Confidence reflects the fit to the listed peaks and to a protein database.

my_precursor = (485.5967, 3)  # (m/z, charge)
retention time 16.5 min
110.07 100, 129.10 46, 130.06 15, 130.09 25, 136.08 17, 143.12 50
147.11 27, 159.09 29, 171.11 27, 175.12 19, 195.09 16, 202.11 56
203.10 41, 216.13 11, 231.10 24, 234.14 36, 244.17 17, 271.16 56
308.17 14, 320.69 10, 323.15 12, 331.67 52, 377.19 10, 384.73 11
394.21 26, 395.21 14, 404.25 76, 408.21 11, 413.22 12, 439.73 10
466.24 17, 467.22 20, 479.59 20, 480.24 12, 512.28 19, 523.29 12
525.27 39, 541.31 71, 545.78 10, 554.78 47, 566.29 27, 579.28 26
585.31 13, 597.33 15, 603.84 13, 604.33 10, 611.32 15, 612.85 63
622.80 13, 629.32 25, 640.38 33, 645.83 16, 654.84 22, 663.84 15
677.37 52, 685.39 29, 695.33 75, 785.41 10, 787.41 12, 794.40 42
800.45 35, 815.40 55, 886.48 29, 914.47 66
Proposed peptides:
1) TEERLWVHGLSK (99%)
Calculated mass: 1453.7678 Da; Mass error: +0.3 ppm; Share of listed intensity explained: 64%; Backbone bonds with an ion: 9 of 11; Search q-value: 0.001; Species: Homo sapiens
Peak labels: Imm-H 110.07, y1-H2O 129.10, y1-NH3 130.09, internal GL-CO 143.12, y1 147.11, Imm-W 159.09, internal GL 171.11, internal HG 195.09, a2 203.10, y2-H2O 216.13, b2 231.10, y2 234.14, y5²⁺ 271.16, internal HGL 308.17, y6²⁺ 320.69, internal HGLS 395.21, y4 404.25, b6²⁺ 408.21, precursor-H2O³⁺ 479.59, y5 541.31, b9-H2O²⁺ 545.78, b9²⁺ 554.78, internal ERLW 585.31, y10-H2O²⁺ 603.84, y10-NH3²⁺ 604.33, b10²⁺ 611.32, y10²⁺ 612.85, b5 629.32, y6 640.38, b11-H2O²⁺ 645.83, b11²⁺ 654.84, y11²⁺ 677.37, b6 815.40, a7 886.48, b7 914.47

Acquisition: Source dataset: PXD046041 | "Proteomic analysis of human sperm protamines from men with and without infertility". Sample: Homo sapiens. enzyme=trypsin. Data acquired on Orbitrap Fusion Lumos.